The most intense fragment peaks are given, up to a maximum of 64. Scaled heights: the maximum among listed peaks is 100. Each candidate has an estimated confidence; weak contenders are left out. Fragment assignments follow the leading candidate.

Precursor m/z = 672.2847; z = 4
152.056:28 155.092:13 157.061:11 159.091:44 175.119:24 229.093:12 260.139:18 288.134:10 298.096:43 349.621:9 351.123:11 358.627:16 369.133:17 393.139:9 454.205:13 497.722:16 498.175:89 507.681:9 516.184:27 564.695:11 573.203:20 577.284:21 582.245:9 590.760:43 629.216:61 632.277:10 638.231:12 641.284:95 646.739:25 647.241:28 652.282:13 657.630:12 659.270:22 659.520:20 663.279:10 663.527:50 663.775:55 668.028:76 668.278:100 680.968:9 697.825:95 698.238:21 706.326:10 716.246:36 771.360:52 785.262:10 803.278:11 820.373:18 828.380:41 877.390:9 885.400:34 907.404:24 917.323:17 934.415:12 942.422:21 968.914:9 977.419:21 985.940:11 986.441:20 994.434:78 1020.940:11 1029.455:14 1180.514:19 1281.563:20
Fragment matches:
| m/z | ion |
|---|---|
| 175.119 | y1 +R |
| 577.284 | y4 +C[+57.0215]NK |
| 706.326 | y5 +E |
| 820.373 | y6 +N |
| 907.404 | y7 +S |
| 454.205 | y7^2 |
| 994.434 | y8 +S |
| 497.722 | y8^2 |
| 1180.514 | y9 +W |
| 590.760 | y9^2 |
| 1281.563 | y10 +T |
| 641.284 | y10^2 |
| 697.825 | y11^2 +L |
| 771.360 | y12^2 +F |
| 828.380 | y13^2 +N |
| 885.400 | y14^2 +N |
| 942.422 | y15^2 +N |
| 985.940 | y16^2 +S |
| 657.630 | y16^3 |
| 1029.455 | y17^2 +S |
| 298.096 | b2 +HC[+57.0215] |
| 369.133 | b3 +A |
| 498.175 | b4 +E |
| 629.216 | b5 +M |
| 716.246 | b6 +S |
| 358.627 | b6^2 |
| 803.278 | b7 +S |
| 917.323 | b8 +N |
| 516.184 | b9^2 +N |
| 573.203 | b10^2 +N |
| 646.739 | b11^2 +F |
| 582.245 | y9-NH3^2 |
| 632.277 | y10-H2O^2 |
| 1020.940 | y17-NH3^2 |
| 351.123 | b3-H2O |
| 698.238 | b6-H2O |
| 349.621 | b6-H2O^2 |
| 785.262 | b7-H2O |
| 393.139 | b7-H2O^2 |
| 564.695 | b10-NH3^2 |
| 638.231 | b11-NH3^2 |
| 668.028 | parent-NH3^4 |
| 229.093 | int(NN) |
| 260.139 | int(TW-CO) |
| 288.134 | int(TW) |
| 159.091 | immonium W |
| 647.241 | b11^2 13C |
| 668.278 | parent-NH3^4 13C |
| 986.441 | y16^2 13C |
Match: HC[+57.0215]AEMSSNNNFLTWSSNEC[+57.0215]NKR [high, 99%]
Mods: carbamidomethylation on C2 and carbamidomethylation on C19
Formula: C108H164N36O39S3
Monoisotopic mass: 2685.1119 Da
Precursor error: -0.8 ppm
Bond coverage: 18 of 21
Precursor neutral mass: 2685.110 Da

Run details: The protein sample was treated with trypsin for digestion. Fragmented by HCD.